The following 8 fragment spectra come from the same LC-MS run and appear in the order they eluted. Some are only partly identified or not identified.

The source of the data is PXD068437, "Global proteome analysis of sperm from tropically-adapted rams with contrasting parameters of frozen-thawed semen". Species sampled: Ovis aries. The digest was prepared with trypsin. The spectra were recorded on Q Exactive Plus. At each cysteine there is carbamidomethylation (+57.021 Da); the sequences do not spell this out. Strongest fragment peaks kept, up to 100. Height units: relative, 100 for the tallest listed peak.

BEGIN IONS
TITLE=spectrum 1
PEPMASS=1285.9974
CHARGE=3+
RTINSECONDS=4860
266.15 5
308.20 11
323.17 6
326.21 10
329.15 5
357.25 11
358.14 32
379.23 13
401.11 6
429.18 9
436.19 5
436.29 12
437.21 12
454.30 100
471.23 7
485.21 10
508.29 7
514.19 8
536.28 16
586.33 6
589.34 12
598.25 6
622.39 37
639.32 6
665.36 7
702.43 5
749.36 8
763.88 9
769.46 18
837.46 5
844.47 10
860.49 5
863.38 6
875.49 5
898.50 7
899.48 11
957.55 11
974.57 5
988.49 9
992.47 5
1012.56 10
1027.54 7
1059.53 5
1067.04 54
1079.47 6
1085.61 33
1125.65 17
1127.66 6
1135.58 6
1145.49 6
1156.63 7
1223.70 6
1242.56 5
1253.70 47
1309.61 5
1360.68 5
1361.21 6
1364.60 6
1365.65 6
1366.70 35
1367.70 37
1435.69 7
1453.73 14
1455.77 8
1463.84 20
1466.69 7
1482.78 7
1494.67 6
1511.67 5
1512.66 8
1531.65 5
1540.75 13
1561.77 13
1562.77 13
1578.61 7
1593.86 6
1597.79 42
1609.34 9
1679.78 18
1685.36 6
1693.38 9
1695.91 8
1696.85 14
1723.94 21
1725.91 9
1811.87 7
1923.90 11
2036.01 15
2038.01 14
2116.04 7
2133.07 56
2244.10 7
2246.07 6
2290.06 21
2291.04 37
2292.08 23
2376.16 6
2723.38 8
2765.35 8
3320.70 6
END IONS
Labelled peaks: y(3) 357.25; y(4) 454.30; y(6) 622.39; y(7) 769.46; y(8) 898.50; y(9) 1027.54; y(12) 1366.70; y(13) 1453.73; y(14) 1540.75; y(15) 1597.79; y(16) 1696.85; y(19) 2036.01; y(20) 2133.07; y(20)^2 1067.04; y(25)^2 1361.21; y(30)^2 1609.34; y(32)^2 1693.38; b(3) 358.14; b(4) 471.23; b(6) 639.32; b(11) 1135.58; b(14) 1482.78; b(16) 1723.94; y(4)-H2O 436.29; y(20)-NH3 2116.04; y(21)-NH3 2244.10; int. PAP 266.15; int. PLP 308.20; int. QPP 323.17; int. PLPA 379.23; int. PPQN 437.21; int. PPQNV 536.28; int. PHLLQ 589.34; int. PNQEE 598.25; y(12) 13C 1367.70
Top candidate: MEPLPAPQGTLPHLLQPPQNVGSSPNQEEFPAPPLK (confidence 0.99)

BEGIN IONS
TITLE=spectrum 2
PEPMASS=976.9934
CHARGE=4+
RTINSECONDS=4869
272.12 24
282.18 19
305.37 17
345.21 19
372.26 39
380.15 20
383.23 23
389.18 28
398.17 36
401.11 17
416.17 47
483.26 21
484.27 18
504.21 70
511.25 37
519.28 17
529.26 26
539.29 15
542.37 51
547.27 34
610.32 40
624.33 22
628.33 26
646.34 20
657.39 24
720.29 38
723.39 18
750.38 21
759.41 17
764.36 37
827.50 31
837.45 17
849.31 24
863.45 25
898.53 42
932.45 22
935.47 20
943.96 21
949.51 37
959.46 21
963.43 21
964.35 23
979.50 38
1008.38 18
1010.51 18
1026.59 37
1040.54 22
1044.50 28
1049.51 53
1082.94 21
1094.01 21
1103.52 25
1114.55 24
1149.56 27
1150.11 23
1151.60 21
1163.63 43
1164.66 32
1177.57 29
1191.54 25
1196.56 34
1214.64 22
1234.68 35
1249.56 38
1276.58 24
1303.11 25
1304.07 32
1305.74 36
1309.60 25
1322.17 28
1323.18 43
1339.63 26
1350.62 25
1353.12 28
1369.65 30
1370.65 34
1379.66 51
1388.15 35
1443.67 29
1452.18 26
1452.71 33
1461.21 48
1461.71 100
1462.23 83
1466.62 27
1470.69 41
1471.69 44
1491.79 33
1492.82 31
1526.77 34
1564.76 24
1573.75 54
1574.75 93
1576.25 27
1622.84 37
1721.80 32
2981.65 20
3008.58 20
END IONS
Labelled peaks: y(3) 372.26; y(5) 542.37; y(6) 657.39; y(8) 827.50; y(9) 898.53; y(10) 1026.59; y(11) 1163.63; y(12) 1234.68; y(13) 1305.74; y(14) 1491.79; y(15) 1622.84; y(17)^2 949.51; y(24)^2 1322.17; y(25)^2 1379.66; y(26)^2 1461.21; y(28)^2 1573.75; y(28)^3 1049.51; b(7) 646.34; y(25)-H2O^2 1370.65; y(26)-H2O^2 1452.18; y(26)-NH3^2 1452.71; y(28)-H2O^2 1564.76; b(3)-H2O 282.18; b(4)-H2O 383.23; b(5)-H2O 484.27; b(7)-H2O 628.33; int. PQY 389.18; int. PQYD 504.21; y(26)^2 13C 1461.71
Top candidate: IVSTTSGIPQYDTDEDTAIFKMWAAHQAAVDVAKPK (confidence 0.90)

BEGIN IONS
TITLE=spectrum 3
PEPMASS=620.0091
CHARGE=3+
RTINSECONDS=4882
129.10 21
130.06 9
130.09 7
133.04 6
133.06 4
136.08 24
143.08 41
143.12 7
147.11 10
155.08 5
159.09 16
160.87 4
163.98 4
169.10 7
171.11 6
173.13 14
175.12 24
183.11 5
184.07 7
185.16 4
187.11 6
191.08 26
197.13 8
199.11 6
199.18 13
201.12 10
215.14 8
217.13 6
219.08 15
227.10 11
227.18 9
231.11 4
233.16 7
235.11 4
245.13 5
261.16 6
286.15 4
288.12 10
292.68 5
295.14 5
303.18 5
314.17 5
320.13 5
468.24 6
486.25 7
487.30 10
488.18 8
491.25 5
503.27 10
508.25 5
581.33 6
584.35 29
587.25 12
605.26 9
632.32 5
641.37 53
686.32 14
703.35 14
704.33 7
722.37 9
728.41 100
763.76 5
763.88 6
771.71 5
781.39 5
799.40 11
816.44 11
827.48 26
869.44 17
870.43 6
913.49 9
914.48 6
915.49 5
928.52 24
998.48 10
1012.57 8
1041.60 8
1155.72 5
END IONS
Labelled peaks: y(1) 175.12; y(2) 303.18; y(4) 487.30; y(5) 584.35; y(5)^2 292.68; y(6) 641.37; y(7) 728.41; y(8) 827.48; y(9) 928.52; y(10) 1041.60; b(2) 219.08; b(3) 320.13; b(6) 605.26; b(7) 704.33; y(2)-NH3 286.15; b(5)-H2O 488.18; b(6)-H2O 587.25; b(7)-H2O 686.32; b(8)-H2O 799.40; a(2) 191.08; int. GP 155.08; int. PA 169.10; int. TV-CO 173.13; int. TV-H2O 183.11; int. VS 187.11; int. LT-H2O 197.13; int. LL-CO 199.18; int. TV 201.12; int. LT 215.14; int. LL 227.18; int. TAD 288.12; int. DVV 314.17
Top candidate: SMTADVVLLTVSGPALQR (confidence 0.99)

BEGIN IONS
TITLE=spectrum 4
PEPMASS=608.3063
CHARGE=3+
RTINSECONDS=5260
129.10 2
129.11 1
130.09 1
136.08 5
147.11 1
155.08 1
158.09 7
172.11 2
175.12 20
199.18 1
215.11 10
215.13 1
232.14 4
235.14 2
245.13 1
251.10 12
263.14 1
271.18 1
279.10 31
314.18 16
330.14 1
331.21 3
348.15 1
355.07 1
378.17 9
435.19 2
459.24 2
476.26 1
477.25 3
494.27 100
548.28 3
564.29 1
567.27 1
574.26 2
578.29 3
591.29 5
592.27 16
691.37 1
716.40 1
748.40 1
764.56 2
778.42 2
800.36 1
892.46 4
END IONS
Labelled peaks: y(1) 147.11; y(5) 578.29; y(6) 691.37; y(7) 778.42; y(8) 892.46; y(1)-H2O 129.10; y(1)-NH3 130.09; y(9)-H2O^2 494.27; b(8)-H2O 800.36
Top candidate: GTGEMTQLLNSLCTAVK (confidence 0.90)

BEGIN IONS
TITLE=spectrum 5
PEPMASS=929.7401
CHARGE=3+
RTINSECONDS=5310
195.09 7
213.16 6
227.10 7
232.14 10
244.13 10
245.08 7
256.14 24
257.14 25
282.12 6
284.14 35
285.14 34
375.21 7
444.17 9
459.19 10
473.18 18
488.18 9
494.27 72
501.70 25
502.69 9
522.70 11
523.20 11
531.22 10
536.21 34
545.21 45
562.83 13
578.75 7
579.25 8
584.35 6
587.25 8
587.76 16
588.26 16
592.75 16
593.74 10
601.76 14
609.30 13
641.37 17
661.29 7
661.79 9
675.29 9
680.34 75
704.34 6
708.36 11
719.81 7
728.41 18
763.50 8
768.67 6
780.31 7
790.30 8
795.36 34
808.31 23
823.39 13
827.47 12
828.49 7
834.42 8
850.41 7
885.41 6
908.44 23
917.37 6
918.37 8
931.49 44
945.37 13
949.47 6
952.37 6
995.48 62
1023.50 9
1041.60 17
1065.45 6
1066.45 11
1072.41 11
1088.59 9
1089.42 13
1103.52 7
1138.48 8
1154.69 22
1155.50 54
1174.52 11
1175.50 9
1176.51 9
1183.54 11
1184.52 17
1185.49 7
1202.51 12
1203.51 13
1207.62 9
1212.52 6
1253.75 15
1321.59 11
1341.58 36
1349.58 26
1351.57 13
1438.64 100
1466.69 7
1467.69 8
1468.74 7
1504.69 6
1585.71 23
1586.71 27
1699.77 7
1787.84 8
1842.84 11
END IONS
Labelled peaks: y(2) 232.14; y(4) 494.27; y(5) 609.30; y(6) 680.34; y(7) 795.36; y(8) 908.44; y(9) 995.48; y(10) 1155.50; y(11) 1341.58; y(12) 1438.64; y(13) 1585.71; y(16) 1842.84; b(2) 285.14; b(6) 808.31; b(7) 945.37; b(7)^2 473.18; b(8)^2 501.70; b(9) 1089.42; b(9)^2 545.21; b(10) 1202.51; b(10)^2 601.76; b(11) 1349.58; b(11)^2 675.29; y(10)-NH3 1138.48; b(6)-H2O 790.30; b(9)-H2O^2 536.21; b(10)-H2O^2 592.75; a(2) 257.14; a(6) 780.31; a(7) 917.37; a(10) 1174.52; int. HG 195.09; int. PW-CO 256.14; int. HGS 282.12; int. PW 284.14; int. PWC 444.17; b(10) 13C 1203.51; y(13) 13C 1586.71
Top candidate: HFDCTFHGSIFPWCSLDADYVGR (confidence 0.99)

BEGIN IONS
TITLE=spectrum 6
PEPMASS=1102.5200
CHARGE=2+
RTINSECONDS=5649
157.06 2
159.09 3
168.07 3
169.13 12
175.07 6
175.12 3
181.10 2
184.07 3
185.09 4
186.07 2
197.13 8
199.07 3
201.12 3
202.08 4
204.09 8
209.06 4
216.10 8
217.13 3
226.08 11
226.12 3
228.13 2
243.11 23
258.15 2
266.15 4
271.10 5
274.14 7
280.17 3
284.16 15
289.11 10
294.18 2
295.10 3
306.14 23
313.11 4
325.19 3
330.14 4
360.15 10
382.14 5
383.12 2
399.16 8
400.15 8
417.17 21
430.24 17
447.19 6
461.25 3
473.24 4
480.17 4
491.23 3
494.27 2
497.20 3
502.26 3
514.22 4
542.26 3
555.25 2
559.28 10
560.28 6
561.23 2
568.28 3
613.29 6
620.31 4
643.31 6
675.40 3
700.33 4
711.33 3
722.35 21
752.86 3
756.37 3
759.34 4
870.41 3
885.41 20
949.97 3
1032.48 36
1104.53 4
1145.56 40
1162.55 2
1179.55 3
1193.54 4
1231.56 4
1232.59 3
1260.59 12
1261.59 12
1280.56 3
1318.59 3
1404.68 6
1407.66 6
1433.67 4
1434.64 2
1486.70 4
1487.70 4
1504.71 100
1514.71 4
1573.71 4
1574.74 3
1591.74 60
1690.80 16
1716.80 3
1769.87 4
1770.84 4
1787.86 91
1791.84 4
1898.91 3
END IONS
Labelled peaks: none
Top candidate: no reliable match

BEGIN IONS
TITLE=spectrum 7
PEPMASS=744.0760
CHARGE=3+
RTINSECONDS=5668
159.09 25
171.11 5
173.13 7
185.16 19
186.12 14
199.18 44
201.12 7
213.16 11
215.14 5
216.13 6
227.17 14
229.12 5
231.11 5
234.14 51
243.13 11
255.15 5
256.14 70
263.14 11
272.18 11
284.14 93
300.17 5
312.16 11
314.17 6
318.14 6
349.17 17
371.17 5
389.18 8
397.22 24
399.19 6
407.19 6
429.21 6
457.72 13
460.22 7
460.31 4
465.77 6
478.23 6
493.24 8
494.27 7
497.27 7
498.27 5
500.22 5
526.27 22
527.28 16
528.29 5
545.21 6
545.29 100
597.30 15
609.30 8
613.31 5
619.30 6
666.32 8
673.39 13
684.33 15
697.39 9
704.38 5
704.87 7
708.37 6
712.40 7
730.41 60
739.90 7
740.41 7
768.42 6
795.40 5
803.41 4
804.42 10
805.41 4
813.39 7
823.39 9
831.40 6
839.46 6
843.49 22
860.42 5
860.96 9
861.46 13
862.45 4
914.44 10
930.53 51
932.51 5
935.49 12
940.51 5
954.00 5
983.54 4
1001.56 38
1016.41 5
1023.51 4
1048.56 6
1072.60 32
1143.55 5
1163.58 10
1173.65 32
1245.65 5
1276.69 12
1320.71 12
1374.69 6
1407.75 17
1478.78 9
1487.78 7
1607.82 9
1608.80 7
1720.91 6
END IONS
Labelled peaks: y(2) 234.14; y(3) 349.17; y(5) 545.29; y(6) 673.39; y(7) 730.41; y(8) 843.49; y(9) 930.53; y(9)^2 465.77; y(10) 1001.56; y(11) 1072.60; y(12) 1173.65; y(13) 1320.71; y(14) 1407.75; y(14)^2 704.38; y(15) 1478.78; y(15)^2 739.90; y(16) 1607.82; y(16)^2 804.42; y(17) 1720.91; y(17)^2 860.96; y(18)^2 954.00; b(2) 227.17; y(2)-H2O 216.13; y(5)-H2O 527.28; y(7)-H2O 712.40; y(10)-H2O 983.54; y(11)-NH3^2 528.29; a(2) 199.18; int. LG 171.11; int. SL-CO 173.13; int. GK 186.12; int. SL 201.12; int. LE-CO 215.14; int. LE 243.13; int. PW-CO 256.14; int. WL-CO 272.18; int. PW 284.14; int. WL 300.17; int. PVD 312.16; int. LEA 314.17; int. LPW 397.22; int. PVDS 399.19; int. ASFT 407.19; int. WLE 429.21; int. PWLE 526.27; int. PWLEA 597.30; int. PWLEAS 684.33; Imm-W 159.09; y(14)^2 13C 704.87; y(17)^2 13C 861.46
Top candidate: LLPWLEASFTAASLGKPVDSK (confidence 0.99)

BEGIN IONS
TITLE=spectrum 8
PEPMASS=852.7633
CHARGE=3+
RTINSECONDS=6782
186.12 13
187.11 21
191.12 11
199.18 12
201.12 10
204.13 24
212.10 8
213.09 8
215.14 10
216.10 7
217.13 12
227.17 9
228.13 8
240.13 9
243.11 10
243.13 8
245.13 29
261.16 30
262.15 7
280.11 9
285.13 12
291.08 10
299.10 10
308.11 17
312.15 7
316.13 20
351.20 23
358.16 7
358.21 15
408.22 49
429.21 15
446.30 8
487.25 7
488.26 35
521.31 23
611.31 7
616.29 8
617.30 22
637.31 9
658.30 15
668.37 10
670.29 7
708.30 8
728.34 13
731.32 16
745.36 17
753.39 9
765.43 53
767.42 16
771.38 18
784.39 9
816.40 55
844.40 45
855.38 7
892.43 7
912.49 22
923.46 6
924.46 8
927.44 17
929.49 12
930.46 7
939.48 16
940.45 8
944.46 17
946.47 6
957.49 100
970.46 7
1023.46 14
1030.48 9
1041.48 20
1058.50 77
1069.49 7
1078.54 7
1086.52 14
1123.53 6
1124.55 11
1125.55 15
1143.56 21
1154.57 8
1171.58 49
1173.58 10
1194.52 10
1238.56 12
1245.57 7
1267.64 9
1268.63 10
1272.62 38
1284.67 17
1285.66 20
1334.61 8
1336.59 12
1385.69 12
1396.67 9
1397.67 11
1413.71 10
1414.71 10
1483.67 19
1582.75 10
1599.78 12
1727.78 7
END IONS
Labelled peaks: y(2) 204.13; y(3) 351.20; y(4) 488.26; y(5) 617.30; y(6) 745.36; y(7) 816.40; y(8) 944.46; y(9) 1058.50; y(10) 1171.58; y(11) 1284.67; y(12) 1413.71; y(13) 1599.78; b(2) 187.11; b(5) 487.25; b(6) 616.29; b(7) 731.32; b(8) 844.40; b(9) 957.49; b(10) 1143.56; b(11) 1272.62; b(12) 1385.69; y(2)-H2O 186.12; y(6)-NH3 728.34; y(9)-NH3 1041.48; y(10)-NH3 1154.57; y(11)-NH3 1267.64; y(13)-NH3 1582.75; b(9)-H2O 939.48; b(10)-H2O 1125.55; a(9) 929.49; int. LI-CO 199.18; int. EL-CO 215.14; int. LI 227.17; int. LN 228.13; int. NQ 243.11; int. EL 243.13; int. HF 285.13; int. WE 316.13; int. EDL 358.16; int. IWE 429.21; y(12) 13C 1414.71
Top candidate: SVDGKEDLIWELLNQAQEHFGK (confidence 0.99)